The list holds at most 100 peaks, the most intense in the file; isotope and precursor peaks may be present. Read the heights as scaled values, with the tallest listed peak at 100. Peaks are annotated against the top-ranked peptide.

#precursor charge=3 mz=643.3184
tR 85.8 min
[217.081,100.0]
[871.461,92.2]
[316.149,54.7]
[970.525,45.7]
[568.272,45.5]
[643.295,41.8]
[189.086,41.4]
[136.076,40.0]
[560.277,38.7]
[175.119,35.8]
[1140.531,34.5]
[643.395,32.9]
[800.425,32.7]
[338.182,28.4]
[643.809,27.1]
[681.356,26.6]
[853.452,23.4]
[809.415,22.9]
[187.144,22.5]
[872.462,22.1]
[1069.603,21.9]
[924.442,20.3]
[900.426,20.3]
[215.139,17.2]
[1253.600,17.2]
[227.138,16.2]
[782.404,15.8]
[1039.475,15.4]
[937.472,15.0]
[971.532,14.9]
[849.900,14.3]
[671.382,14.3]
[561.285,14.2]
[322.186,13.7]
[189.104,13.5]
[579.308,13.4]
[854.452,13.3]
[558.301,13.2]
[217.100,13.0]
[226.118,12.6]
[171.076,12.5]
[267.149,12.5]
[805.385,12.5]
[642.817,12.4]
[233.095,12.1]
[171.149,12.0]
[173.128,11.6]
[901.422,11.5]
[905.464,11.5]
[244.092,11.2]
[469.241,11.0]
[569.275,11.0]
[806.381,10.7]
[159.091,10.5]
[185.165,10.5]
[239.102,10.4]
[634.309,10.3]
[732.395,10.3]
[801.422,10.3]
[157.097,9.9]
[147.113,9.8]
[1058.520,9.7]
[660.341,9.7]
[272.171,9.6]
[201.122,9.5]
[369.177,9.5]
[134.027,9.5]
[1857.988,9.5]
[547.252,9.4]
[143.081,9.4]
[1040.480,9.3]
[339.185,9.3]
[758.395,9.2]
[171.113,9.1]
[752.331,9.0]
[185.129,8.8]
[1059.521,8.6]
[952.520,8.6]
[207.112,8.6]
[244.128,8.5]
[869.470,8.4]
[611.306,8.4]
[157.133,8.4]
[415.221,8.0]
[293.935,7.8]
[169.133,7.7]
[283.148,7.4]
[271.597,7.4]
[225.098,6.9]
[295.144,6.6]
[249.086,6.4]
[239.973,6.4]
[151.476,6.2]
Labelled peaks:
- imm(Y), 136.076
- y1, 175.119
- y2, 338.182
- y2 13C, 339.185
- b5, 547.252
- y4, 568.272
- y4 13C, 569.275
- y5, 681.356
- y6, 809.415
- y14^2+, 849.900
- y15^2+, 900.426
- y7, 924.442
- y8, 1039.475
- y8 13C, 1040.480
- y10, 1253.600
Putative IDs: {"KTMADKLTDDQITEYR": "99%"}
Molecular formula: C81H134N22O30S | Calculated mass: 1926.9357 Da | Error: -1.2 ppm | Explained intensity: 20% | Measured neutral mass: 1926.933 Da

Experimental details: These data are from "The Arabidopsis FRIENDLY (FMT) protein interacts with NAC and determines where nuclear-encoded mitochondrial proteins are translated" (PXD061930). The biological source of the sample is Arabidopsis thaliana. The peptides come from proteins digested with trypsin. Tandem mass spectra were obtained on Q Exactive Plus.